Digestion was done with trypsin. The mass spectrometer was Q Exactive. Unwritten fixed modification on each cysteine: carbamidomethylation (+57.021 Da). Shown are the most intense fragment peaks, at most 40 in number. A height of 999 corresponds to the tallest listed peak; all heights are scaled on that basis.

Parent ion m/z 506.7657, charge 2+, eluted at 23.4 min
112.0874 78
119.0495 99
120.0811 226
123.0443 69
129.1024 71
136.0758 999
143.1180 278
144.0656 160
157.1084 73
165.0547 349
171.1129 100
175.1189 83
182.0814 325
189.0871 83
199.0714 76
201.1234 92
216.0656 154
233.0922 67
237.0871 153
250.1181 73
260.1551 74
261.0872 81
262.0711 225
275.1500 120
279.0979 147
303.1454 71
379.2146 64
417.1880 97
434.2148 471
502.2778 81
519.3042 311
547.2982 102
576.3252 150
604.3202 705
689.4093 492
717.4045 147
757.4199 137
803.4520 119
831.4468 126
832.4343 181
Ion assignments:
ion	m/z
y1 +Y	182.0814
b3 +RYN	434.2148
b4 +I	547.2982
b5 +G	604.3202
b6 +L	717.4045
b7 +N	831.4468
y2-NH3	279.0979
b2-NH3	303.1454
b3-NH3	417.1880
a4	519.3042
a5	576.3252
a6	689.4093
a7	803.4520
int(IG-CO)	143.1180
int(IG)	171.1129
imm R-NH3	112.0874
imm Y	136.0758
Call: RYNIGLNY (confidence 0.99)
PTMs: none
Share of listed intensity explained: 63%
Backbone bonds with an ion: 5 of 7
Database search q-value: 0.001
Specificity: one end was not made by the enzyme
Stretches of unproven order: R1-N3